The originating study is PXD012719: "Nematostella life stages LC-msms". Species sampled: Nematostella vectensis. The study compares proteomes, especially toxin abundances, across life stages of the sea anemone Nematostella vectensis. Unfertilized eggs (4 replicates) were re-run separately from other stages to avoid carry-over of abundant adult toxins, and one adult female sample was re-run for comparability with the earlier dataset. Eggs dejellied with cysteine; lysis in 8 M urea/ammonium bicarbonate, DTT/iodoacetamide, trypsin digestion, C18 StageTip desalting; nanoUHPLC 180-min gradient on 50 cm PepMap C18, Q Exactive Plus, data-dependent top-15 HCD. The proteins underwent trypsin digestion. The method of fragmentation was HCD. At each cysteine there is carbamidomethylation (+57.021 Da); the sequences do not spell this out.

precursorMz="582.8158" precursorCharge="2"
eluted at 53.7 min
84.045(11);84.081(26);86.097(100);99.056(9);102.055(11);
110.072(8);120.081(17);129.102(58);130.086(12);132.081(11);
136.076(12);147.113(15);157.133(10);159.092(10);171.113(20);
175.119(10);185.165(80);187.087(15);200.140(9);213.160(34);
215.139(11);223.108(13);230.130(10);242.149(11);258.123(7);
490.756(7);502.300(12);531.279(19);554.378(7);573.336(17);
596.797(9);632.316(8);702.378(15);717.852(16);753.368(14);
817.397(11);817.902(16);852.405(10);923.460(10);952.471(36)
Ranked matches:
  VLSYEAGAQVK - very strong
PTMs: none; Formula: C52H85N13O17; Theoretical neutral mass: 1163.6186 Da; Mass error: -1.4 ppm; Explained intensity: 60%; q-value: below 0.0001; Protein: Adenylosuccinate lyase (NEMVEDRAFT_v1g182082, A7RUF4); Measured neutral mass: 1163.617 Da
Fragment annotation:
imm. E-H2O	84.045
imm. K-NH3	84.081
imm. L/I	86.097
imm. E	102.055
y1-H2O	129.102
y1-NH3	130.086
imm. Y	136.076
y1	147.113
a2	185.165
b2	213.160
y5	502.300
y6	573.336
y7	702.378
y9	952.471